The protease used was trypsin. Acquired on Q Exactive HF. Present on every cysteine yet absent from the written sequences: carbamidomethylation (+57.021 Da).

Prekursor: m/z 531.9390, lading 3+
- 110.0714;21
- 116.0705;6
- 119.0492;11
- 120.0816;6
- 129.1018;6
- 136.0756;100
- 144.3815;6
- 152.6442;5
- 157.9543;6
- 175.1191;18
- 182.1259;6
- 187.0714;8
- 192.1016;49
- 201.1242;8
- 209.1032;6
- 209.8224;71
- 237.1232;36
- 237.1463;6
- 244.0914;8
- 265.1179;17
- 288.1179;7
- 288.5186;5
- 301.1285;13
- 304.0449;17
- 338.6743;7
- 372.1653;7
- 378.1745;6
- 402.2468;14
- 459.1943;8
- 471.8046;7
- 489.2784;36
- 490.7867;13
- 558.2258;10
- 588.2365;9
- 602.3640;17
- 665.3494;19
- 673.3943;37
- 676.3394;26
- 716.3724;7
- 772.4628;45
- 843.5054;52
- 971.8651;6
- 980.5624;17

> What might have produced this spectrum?
YTGEYHAVAISGAVR (confident)

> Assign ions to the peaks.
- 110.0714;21 imm(H)
- 116.0705;6 unknown
- 119.0492;11 unknown
- 120.0816;6 unknown
- 129.1018;6 unknown
- 136.0756;100 imm(Y)
- 144.3815;6 unknown
- 152.6442;5 unknown
- 157.9543;6 unknown
- 175.1191;18 y(1)
- 182.1259;6 unknown
- 187.0714;8 GE internal
- 192.1016;49 unknown
- 201.1242;8 IS internal
- 209.1032;6 HA internal
- 209.8224;71 unknown
- 237.1232;36 a(2)
- 237.1463;6 unknown
- 244.0914;8 unknown
- 265.1179;17 b(2)
- 288.1179;7 TGE internal
- 288.5186;5 unknown
- 301.1285;13 YH internal
- 304.0449;17 unknown
- 338.6743;7 unknown
- 372.1653;7 YHA internal
- 378.1745;6 unknown
- 402.2468;14 y(4)
- 459.1943;8 unknown
- 471.8046;7 unknown
- 489.2784;36 y(5)
- 490.7867;13 y(10)++
- 558.2258;10 unknown
- 588.2365;9 unknown
- 602.3640;17 y(6)
- 665.3494;19 y(13)++
- 673.3943;37 y(7)
- 676.3394;26 unknown
- 716.3724;7 unknown
- 772.4628;45 y(8)
- 843.5054;52 y(9)
- 971.8651;6 unknown
- 980.5624;17 y(10)

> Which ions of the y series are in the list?
y1, y4, y5, y6, y7, y8, y9, y10 and y13.